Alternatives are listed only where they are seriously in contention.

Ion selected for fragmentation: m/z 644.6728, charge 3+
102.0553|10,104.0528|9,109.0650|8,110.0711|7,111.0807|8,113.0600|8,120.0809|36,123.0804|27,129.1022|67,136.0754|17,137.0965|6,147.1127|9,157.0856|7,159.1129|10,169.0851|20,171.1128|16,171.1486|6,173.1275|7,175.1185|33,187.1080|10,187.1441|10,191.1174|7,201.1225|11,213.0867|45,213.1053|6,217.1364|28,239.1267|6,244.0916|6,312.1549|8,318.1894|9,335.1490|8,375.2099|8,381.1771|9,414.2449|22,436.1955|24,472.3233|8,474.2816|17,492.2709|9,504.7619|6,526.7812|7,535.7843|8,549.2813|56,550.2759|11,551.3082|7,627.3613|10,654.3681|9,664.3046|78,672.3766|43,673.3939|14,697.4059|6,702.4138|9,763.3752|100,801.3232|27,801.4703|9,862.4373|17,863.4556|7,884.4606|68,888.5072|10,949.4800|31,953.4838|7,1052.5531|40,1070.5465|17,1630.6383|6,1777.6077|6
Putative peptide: AFRVPTPDVSVVDLTC[+57.0215]R
Certainty: 0.99
Source protein: Glyceraldehyde-3-phosphate dehydrogenase, testis-specific (GAPDHS, O14556)
Residues: 304-320
Observed mass: 1930.997 Da
Assignments:
ion	m/z
imm F	120.0809
internal VS-CO	159.1129
y(1)	175.1185
internal VS	187.1080
a(2)	191.1174
internal PD	213.0867
internal PDV	312.1549
y(2)	335.1490
b(3)	375.2099
y(3)	436.1955
b(4)	474.2816
b(9)(2+)	492.2709
b(10)-H2O(2+)	526.7812
b(10)(2+)	535.7843
y(4)	549.2813
b(6)-H2O	654.3681
y(5)	664.3046
b(6)	672.3766
y(6)	763.3752
y(7)	862.4373
b(8)	884.4606
y(8)	949.4800
b(10)-H2O	1052.5531
b(10)	1070.5465

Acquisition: Biological source: Homo sapiens. Sample details: material: ejaculated spermatozoa. Fragmentation used: HCD.